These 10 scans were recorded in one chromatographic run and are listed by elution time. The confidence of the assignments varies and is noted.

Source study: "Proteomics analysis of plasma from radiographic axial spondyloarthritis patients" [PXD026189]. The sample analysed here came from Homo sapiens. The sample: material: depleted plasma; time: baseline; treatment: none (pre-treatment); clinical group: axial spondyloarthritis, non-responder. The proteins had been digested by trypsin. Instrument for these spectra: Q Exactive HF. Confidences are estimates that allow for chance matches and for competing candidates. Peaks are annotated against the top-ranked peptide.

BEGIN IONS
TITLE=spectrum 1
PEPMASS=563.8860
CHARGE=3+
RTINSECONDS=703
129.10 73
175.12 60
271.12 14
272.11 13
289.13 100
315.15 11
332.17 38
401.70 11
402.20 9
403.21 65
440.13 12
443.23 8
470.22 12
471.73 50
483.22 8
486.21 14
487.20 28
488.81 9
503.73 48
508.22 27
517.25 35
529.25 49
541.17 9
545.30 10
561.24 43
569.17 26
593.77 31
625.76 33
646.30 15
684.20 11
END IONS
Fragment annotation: {"175.12": "y_1", "403.21": "y_3", "517.25": "y_4", "646.30": "y_5", "401.70": "y_6^2+", "503.73": "y_8^2+", "561.24": "y_9^2+", "625.76": "y_10^2+", "289.13": "b_2", "440.13": "b_3", "569.17": "b_4", "684.20": "b_5", "471.73": "y_8-CH4SO^2+", "529.25": "y_9-CH4SO^2+", "593.77": "y_10-CH4SO^2+", "271.12": "b_2-H2O", "272.11": "b_2-NH3", "541.17": "a_4"}
Leading candidate: KC(+57.02)C(+47.98)EDGM(+15.99)RENPMR, highly likely
Mods: carbamidomethylation on C2, trioxidation on C3 and oxidation on M7; Species: Homo sapiens; Precursor neutral mass: 1688.636 Da

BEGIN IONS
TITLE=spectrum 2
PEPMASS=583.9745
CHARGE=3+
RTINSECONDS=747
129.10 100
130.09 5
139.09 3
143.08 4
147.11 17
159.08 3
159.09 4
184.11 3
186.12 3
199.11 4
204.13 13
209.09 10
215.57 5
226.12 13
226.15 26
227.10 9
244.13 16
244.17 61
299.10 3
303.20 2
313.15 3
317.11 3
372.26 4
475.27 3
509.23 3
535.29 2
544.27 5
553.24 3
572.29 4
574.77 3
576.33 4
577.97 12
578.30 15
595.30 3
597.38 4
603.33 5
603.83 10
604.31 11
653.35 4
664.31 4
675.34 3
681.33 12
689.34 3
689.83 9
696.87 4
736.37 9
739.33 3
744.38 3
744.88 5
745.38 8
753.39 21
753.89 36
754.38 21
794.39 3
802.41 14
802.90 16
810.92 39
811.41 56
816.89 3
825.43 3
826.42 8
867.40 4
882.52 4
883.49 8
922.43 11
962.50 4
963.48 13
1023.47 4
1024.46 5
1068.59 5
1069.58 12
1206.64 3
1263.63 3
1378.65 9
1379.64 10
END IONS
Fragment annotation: {"147.11": "y_1", "244.17": "y_2", "372.26": "y_3", "883.49": "y_7", "1069.58": "y_8", "535.29": "y_8^2+", "1206.64": "y_9", "603.83": "y_9^2+", "653.35": "y_10^2+", "696.87": "y_11^2+", "753.89": "y_12^2+", "811.41": "y_13^2+", "244.13": "b_2", "544.27": "b_5", "681.33": "b_6", "867.40": "b_7", "1378.65": "b_11", "689.83": "b_11^2+", "802.41": "b_13^2+", "129.10": "y_1-H2O", "130.09": "y_1-NH3", "226.15": "y_2-H2O", "595.30": "y_9-NH3^2+", "745.38": "y_12-NH3^2+", "802.90": "y_13-NH3^2+", "226.12": "b_2-H2O", "227.10": "b_2-NH3", "664.31": "b_6-NH3", "744.88": "b_12-H2O^2+", "577.97": "parent-H2O^3+", "578.30": "parent-NH3^3+", "299.10": "int. DNS-H2O", "317.11": "int. DNS", "159.09": "immonium W", "1379.64": "b_11 iso1"}
Leading candidate: KDNSVHWERPQ(+0.98)KPK, highly likely
Mods: deamidation on Q11; Species: Homo sapiens; Precursor neutral mass: 1748.902 Da

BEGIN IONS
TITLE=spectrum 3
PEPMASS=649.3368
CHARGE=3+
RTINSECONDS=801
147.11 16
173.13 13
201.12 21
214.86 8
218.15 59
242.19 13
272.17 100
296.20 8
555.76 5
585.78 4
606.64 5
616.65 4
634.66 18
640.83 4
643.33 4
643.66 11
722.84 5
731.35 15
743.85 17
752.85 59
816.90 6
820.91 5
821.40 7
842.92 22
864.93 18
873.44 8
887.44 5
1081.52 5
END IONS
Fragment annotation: {"147.11": "y_1", "218.15": "y_2", "555.76": "y_9^2+", "752.85": "y_13^2+", "816.90": "y_14^2+", "873.44": "y_15^2+", "201.12": "b_2", "864.93": "b_15^2+", "743.85": "y_13-H2O^2+", "296.20": "b_3-H2O", "173.13": "a_2", "643.33": "parent-H2O^3+", "643.66": "parent-NH3^3+", "242.19": "int. IK"}
Leading candidate: VTIKPAPETEKRPQDAK and a calcium ion in place of two protons (+37.947 Da), position not fixed by the fragments, about even
Precursor neutral mass: 1944.989 Da

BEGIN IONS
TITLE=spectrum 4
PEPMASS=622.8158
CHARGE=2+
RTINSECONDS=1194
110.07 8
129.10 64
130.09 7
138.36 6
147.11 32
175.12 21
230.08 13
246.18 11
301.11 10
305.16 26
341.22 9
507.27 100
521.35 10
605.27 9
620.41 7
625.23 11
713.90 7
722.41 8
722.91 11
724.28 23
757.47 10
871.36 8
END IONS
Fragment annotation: {"147.11": "y_1", "246.18": "y_2", "521.35": "y_4", "620.41": "y_5", "757.47": "y_6", "230.08": "b_2", "625.23": "b_5", "724.28": "b_6", "871.36": "b_7", "129.10": "y_1-H2O", "130.09": "y_1-NH3", "110.07": "immonium H"}
Leading candidate: DNEQ(+0.98)HVFKVK, highly likely
Mods: deamidation on Q4; Species: Homo sapiens; Precursor neutral mass: 1243.617 Da

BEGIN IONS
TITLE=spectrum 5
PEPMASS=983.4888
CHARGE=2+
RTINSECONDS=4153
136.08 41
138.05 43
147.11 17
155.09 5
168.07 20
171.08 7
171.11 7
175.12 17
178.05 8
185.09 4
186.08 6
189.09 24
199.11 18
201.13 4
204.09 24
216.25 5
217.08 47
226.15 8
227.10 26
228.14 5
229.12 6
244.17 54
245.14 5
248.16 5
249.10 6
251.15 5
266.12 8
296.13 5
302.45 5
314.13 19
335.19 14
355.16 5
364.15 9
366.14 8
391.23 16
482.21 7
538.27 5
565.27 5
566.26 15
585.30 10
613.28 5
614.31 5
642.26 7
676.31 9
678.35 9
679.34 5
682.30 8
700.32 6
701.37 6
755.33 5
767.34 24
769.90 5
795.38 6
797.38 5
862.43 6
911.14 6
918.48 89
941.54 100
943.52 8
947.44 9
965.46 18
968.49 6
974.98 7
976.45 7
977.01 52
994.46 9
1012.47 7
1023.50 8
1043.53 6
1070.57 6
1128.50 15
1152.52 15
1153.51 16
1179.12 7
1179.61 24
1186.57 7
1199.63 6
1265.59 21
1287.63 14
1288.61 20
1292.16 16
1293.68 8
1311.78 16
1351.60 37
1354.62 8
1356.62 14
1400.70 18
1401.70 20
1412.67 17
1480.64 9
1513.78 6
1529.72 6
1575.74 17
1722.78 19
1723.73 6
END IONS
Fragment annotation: {"147.11": "y_1", "244.17": "y_2", "391.23": "y_3", "701.37": "y_5", "1288.61": "y_10", "1401.70": "y_11", "228.14": "b_2", "565.27": "b_5", "678.35": "b_6", "1152.52": "b_10", "1265.59": "b_11", "1412.67": "b_12", "1575.74": "b_13", "226.15": "y_2-H2O", "136.08": "immonium Y", "1153.51": "b_10 iso1"}
Leading candidate: VQEAHLTEDQ(+0.98)IFYFPK, about even or VQ(+0.98)EAHLTEDQIFYFPK, less likely
The doubt is over which residue is modified.
Species: Homo sapiens; Precursor neutral mass: 1964.963 Da

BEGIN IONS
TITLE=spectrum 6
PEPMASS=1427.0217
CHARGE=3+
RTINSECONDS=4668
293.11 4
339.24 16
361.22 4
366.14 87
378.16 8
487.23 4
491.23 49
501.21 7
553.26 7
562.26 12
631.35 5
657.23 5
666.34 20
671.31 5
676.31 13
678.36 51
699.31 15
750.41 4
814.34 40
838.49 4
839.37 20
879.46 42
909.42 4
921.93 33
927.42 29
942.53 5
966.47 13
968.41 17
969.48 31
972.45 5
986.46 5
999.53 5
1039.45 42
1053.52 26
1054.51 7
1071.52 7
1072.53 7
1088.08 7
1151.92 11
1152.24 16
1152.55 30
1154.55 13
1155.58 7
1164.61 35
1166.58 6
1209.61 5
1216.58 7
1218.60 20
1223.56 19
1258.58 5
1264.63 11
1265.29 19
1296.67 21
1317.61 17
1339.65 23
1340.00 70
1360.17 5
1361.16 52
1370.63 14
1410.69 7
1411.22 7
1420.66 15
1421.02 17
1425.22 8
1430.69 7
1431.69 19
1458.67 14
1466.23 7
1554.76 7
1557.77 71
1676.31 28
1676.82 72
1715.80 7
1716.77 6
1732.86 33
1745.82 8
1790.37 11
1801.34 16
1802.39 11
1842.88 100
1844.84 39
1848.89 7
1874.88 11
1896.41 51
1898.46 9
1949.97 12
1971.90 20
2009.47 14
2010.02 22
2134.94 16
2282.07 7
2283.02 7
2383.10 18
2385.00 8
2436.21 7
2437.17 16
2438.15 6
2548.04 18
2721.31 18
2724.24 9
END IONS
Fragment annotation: {"361.22": "y_3", "678.36": "y_6", "966.47": "y_8", "1053.52": "y_9", "1216.58": "y_10", "1317.61": "y_11", "1430.69": "y_12", "1745.82": "y_15", "1842.88": "y_16", "921.93": "y_16^2+", "1971.90": "y_17", "986.46": "y_17^2+", "2134.94": "y_18", "2282.07": "y_19", "2383.10": "y_20", "2721.31": "y_23", "1361.16": "y_23^2+", "1410.69": "y_24^2+", "1676.31": "y_29^2+", "1732.86": "y_30^2+", "1790.37": "y_31^2+", "1896.41": "y_33^2+", "487.23": "b_4", "699.31": "b_6", "814.34": "b_7", "927.42": "b_8", "1258.58": "b_11", "1458.67": "b_13", "1557.77": "b_14", "2436.21": "b_21", "1218.60": "b_21^2+", "1360.17": "b_24^2+", "909.42": "b_8-H2O", "671.31": "b_12-H2O^2+", "1209.61": "b_21-H2O^2+", "1421.02": "parent-NH3^3+", "293.11": "int. YE", "339.24": "int. PLK", "553.26": "int. PKPDD", "631.35": "int. PFSTVV", "666.34": "int. PKPDDL", "750.41": "int. PLKTFY", "1431.69": "y_12 iso1", "1676.82": "y_29^2+ iso1"}
Leading candidate: TC(+57.02)PKPDDLPFSTVVPLKTFYEPGEEITYSC(+57.02)KPGYVSR with an M+1 precursor, highly likely
Mods: carbamidomethylation on C2 and carbamidomethylation on C30; Species: Homo sapiens; Precursor neutral mass: 4278.043 Da (M+1 peak)

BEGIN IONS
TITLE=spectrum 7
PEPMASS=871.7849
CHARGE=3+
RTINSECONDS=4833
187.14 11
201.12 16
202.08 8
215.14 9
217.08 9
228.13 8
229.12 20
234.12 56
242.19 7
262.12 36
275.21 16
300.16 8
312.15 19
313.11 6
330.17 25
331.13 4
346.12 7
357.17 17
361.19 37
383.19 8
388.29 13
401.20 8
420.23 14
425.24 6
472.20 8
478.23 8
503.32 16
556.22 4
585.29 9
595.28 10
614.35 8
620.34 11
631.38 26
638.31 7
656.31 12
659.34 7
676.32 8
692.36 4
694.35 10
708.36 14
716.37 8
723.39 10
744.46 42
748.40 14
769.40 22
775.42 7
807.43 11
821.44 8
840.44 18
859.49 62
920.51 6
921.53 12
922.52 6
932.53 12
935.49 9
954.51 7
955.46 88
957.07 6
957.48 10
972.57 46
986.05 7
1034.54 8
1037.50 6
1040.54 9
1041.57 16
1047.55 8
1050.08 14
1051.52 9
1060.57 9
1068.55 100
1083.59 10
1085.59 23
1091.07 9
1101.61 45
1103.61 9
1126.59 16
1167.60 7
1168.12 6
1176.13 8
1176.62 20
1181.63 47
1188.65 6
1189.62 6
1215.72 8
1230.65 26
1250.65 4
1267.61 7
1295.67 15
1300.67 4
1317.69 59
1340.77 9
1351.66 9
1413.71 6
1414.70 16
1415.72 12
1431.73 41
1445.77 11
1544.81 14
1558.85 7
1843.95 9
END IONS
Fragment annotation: {"275.21": "y_2", "388.29": "y_3", "503.32": "y_4", "631.38": "y_5", "744.46": "y_6", "859.49": "y_7", "972.57": "y_8", "1101.61": "y_9", "1230.65": "y_10", "1317.69": "y_11", "659.34": "y_11^2+", "1176.62": "y_21^2+", "262.12": "b_2", "361.19": "b_3", "656.31": "b_6", "769.40": "b_7", "840.44": "b_8", "955.46": "b_9", "478.23": "b_9^2+", "1068.55": "b_10", "1181.63": "b_11", "614.35": "y_5-NH3", "1083.59": "y_9-H2O", "1300.67": "y_11-NH3", "1414.70": "y_12-H2O", "821.44": "y_14-NH3^2+", "1167.60": "y_21-H2O^2+", "638.31": "b_6-H2O", "1051.52": "b_10-NH3", "234.12": "a_2", "201.12": "int. N(+0.98)I-CO", "217.08": "int. SE", "229.12": "int. N(+0.98)I", "242.19": "int. LK", "300.16": "int. IAN(+0.98)", "346.12": "int. SEE", "357.17": "int. DIQ", "472.20": "int. DIQD"}
Leading candidate: NFVASHIAN(+0.98)ILN(+0.98)SEELDIQDLKK, almost certain
Mods: deamidation on N9 and deamidation on N12; Species: Homo sapiens; Precursor neutral mass: 2612.333 Da

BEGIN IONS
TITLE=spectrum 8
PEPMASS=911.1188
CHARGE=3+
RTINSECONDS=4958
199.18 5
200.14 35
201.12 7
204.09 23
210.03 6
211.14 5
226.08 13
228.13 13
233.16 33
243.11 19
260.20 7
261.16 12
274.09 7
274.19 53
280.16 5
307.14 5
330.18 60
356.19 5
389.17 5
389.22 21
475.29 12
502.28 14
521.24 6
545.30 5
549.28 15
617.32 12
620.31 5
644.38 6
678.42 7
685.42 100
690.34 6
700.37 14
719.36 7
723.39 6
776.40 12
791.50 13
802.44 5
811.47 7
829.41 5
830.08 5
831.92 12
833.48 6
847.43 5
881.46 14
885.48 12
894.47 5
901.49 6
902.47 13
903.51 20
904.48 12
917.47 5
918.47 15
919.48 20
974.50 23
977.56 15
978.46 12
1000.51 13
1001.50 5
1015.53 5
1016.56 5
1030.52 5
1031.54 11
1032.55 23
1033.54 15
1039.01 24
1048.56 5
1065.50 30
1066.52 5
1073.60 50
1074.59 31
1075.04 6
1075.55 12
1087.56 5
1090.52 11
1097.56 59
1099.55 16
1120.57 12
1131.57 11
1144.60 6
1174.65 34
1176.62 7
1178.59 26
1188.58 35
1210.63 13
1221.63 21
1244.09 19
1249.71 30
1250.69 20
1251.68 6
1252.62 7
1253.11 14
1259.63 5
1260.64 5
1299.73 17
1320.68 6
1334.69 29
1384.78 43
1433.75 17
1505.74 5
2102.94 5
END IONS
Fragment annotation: {"274.19": "y_2", "617.32": "y_5", "831.92": "y_14^2+", "881.46": "y_15^2+", "974.50": "y_16^2+", "1039.01": "y_17^2+", "1131.57": "y_19^2+", "1188.58": "y_20^2+", "1252.62": "y_21^2+", "228.13": "b_2", "356.19": "b_3", "1000.51": "b_17^2+", "1030.52": "y_17-NH3^2+", "1244.09": "y_21-NH3^2+", "200.14": "a_2"}
Leading candidate: NLQNNAEWVYQGAIRQ(+0.98)IDDIDVR, about even or NLQNNAEWVYQ(+0.98)GAIRQIDDIDVR, less likely
The doubt is over which residue is modified.
Species: Homo sapiens; Precursor neutral mass: 2730.335 Da

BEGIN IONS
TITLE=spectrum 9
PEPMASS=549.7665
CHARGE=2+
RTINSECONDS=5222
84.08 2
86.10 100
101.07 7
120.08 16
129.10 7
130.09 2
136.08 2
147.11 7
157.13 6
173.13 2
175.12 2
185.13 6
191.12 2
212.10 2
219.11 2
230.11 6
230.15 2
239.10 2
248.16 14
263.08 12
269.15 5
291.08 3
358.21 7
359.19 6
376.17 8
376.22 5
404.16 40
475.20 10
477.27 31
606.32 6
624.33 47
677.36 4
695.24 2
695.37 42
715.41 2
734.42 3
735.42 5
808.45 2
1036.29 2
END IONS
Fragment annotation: {"147.11": "y_1", "248.16": "y_2", "376.22": "y_3", "477.27": "y_4", "624.33": "y_5", "695.37": "y_6", "808.45": "y_7", "291.08": "b_2", "404.16": "b_3", "475.20": "b_4", "129.10": "y_1-H2O", "130.09": "y_1-NH3", "230.15": "y_2-H2O", "358.21": "y_3-H2O", "359.19": "y_3-NH3", "606.32": "y_5-H2O", "677.36": "y_6-H2O", "263.08": "a_2", "376.17": "a_3", "157.13": "int. LA-CO", "185.13": "int. LA", "191.12": "int. AF-CO", "212.10": "int. TQ-H2O", "219.11": "int. AF", "230.11": "int. TQ", "84.08": "immonium K-NH3", "86.10": "immonium L/I", "101.07": "immonium Q", "120.08": "immonium F"}
Leading candidate: C(+39.99)FLAFTQTK, more likely than not
Precursor neutral mass: 1097.518 Da

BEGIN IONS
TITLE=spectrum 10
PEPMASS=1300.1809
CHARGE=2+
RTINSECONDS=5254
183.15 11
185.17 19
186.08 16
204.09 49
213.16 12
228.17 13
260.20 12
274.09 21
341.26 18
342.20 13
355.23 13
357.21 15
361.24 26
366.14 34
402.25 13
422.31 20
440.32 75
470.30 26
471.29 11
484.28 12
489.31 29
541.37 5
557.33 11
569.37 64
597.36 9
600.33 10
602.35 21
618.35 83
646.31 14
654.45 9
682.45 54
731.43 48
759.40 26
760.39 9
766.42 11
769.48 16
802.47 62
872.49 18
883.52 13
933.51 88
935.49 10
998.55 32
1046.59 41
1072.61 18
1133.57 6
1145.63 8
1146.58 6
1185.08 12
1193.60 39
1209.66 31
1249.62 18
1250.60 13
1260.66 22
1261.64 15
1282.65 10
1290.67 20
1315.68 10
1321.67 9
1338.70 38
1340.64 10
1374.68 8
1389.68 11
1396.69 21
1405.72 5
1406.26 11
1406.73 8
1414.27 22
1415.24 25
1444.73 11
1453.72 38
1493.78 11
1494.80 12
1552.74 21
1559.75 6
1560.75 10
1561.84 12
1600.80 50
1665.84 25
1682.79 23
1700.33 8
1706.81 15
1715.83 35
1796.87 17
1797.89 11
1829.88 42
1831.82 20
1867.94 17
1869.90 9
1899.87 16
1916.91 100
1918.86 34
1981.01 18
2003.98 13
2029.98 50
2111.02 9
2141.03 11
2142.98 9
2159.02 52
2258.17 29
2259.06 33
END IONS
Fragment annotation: {"260.20": "y_2", "361.24": "y_3", "489.31": "y_4", "618.35": "y_5", "731.43": "y_6", "802.47": "y_7", "933.51": "y_8", "1046.59": "y_9", "1209.66": "y_10", "1338.70": "y_11", "1453.72": "y_12", "1600.80": "y_13", "1715.83": "y_14", "1829.88": "y_15", "1916.91": "y_16", "2029.98": "y_17", "2159.02": "y_18", "1193.60": "y_20^2+", "213.16": "b_2", "341.26": "b_3", "440.32": "b_4", "569.37": "b_5", "682.45": "b_6", "769.48": "b_7", "883.52": "b_8", "998.55": "b_9", "1145.63": "b_10", "1260.66": "b_11", "1389.68": "b_12", "1552.74": "b_13", "1665.84": "b_14", "1796.87": "b_15", "1867.94": "b_16", "1981.01": "b_17", "471.29": "y_4-H2O", "600.33": "y_5-H2O", "1321.67": "y_11-NH3", "1899.87": "y_16-NH3", "2141.03": "y_18-H2O", "1185.08": "y_20-NH3^2+", "422.31": "b_4-H2O", "185.17": "a_2", "541.37": "a_5", "654.45": "a_6", "1290.67": "parent-H2O^2+", "228.17": "int. VK", "342.20": "int. VQ(+0.98)L", "357.21": "int. KVQ(+0.98)", "470.30": "int. KVQ(+0.98)L"}
Leading candidate: LVKVQ(+0.98)LSNDFDEYIMAIEQTIK with an M+1 precursor, highly likely
Mods: deamidation on Q5; Species: Homo sapiens; Precursor neutral mass: 2598.347 Da (M+1 peak)